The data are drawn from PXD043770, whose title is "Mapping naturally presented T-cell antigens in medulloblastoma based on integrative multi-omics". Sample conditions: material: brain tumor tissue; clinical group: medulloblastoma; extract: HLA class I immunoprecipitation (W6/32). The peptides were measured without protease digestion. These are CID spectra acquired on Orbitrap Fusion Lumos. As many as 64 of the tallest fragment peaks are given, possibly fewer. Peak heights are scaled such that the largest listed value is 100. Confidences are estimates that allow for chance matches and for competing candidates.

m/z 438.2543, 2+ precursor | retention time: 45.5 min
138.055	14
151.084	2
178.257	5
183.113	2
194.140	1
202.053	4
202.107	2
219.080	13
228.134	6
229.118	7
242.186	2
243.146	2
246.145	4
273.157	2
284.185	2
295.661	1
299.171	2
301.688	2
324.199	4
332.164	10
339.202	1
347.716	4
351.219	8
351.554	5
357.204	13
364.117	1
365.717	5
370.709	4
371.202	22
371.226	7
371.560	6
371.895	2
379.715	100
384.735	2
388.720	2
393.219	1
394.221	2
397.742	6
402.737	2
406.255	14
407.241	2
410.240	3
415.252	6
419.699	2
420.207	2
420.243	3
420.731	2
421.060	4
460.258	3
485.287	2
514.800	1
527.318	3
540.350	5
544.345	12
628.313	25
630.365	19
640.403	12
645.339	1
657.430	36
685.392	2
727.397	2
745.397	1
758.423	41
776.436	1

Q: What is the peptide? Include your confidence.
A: AM(+15.99)IKGLQV
Assignment confidence: almost certain, 99%

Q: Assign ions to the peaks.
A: 246.15: y2 +QV; 544.35: y5 +KGL; 657.43: y6 +I; 402.74: y7(2+) +M(+15.99); 219.08: b2 +AM(+15.99); 332.16: b3 +I; 460.26: b4 +K; 630.37: b6 +GL; 758.42: b7 +Q; 379.72: b7(2+); 228.13: y2-H2O; 229.12: y2-NH3; 527.32: y5-NH3; 640.40: y6-NH3; 394.22: y7-NH3(2+); 370.71: b7-H2O(2+); 371.20: b7-NH3(2+); 406.26: precursor-CH4SO(2+); 242.19: int IK; 299.17: int GLQ

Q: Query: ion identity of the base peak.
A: Ion: b7(2+). m/z: 379.715. Corresponds to the first 7 residues (AMIKGLQ), charge 2+.

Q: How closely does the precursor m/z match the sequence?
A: We calculate m/z 438.2546, so the error is -0.7 ppm.

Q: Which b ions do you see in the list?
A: b2, b3, b4, b6 and b7.